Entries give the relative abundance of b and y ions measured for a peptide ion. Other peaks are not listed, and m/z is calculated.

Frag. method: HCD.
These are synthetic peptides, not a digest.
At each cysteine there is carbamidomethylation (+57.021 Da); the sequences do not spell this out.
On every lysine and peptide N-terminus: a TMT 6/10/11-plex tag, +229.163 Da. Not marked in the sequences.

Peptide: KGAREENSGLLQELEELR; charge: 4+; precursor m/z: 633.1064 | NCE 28
175.119 9 y(1)
288.203 23 y(2)
294.218 2 b(1)^2+
330.190 4 y(5)^2+
377.229 2 b(6)^3+
394.711 1 y(6)^2+
417.246 13 y(3)
444.254 2 b(8)^3+
458.740 13 y(7)^2+
463.261 15 b(9)^3+
500.956 70 b(10)^3+
515.282 13 y(8)^2+
538.651 100 b(11)^3+
546.288 38 y(4)
581.337 76 b(12)^3+
622.362 5 b(7)^2+
624.351 99 b(13)^3+
659.372 46 y(5)
662.046 17 b(14)^3+
665.878 3 b(8)^2+
694.388 22 b(9)^2+
705.060 10 b(15)^3+
748.074 10 b(16)^3+
750.930 89 b(10)^2+
788.415 48 y(6)
807.472 42 b(11)^2+
871.502 9 b(12)^2+
916.473 39 y(7)
936.023 10 b(13)^2+
1029.557 9 y(8)

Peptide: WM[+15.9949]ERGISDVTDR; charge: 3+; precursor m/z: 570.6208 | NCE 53
175.119 100 y(1)
290.146 8 y(2)
391.194 9 y(3)
416.250 21 b(1)
490.262 34 y(4)
509.767 2 y(9)^2+
563.285 2 b(2)
605.289 7 y(5)
692.321 14 y(6)
805.405 2 y(7)
862.427 8 y(8)

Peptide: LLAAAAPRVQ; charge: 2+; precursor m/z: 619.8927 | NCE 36
147.076 17 y(1)
246.145 11 y(2)
343.254 100 b(1)
402.246 1 y(3)
456.338 55 b(2)
497.324 82 b(8)^2+
499.299 20 y(4)
527.375 39 b(3)
546.858 17 b(9)^2+
570.336 13 y(5)
598.413 36 b(4)
641.373 19 y(6)
669.450 56 b(5)
712.410 34 y(7)
740.487 64 b(6)
783.447 59 y(8)
837.540 1 b(7)
896.531 73 y(9)

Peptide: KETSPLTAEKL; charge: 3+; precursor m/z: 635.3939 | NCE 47
132.102 4 y(1)
294.218 18 b(1)^2+
358.739 91 b(2)^2+
409.263 85 b(3)^2+
452.779 100 b(4)^2+
489.360 89 y(2)
500.816 5 y(7)^2+
501.305 18 b(5)^2+
557.847 47 b(6)^2+
587.428 33 b(1)
608.371 21 b(7)^2+
618.402 43 y(3)
643.890 7 b(8)^2+
689.440 59 y(4)
708.411 8 b(9)^2+
716.471 29 b(2)
790.487 56 y(5)
817.518 25 b(3)
903.571 18 y(6)
904.550 27 b(4)
1000.624 21 y(7)
1087.656 9 y(8)
1114.687 8 b(6)
1188.704 6 y(9)
1215.735 5 b(7)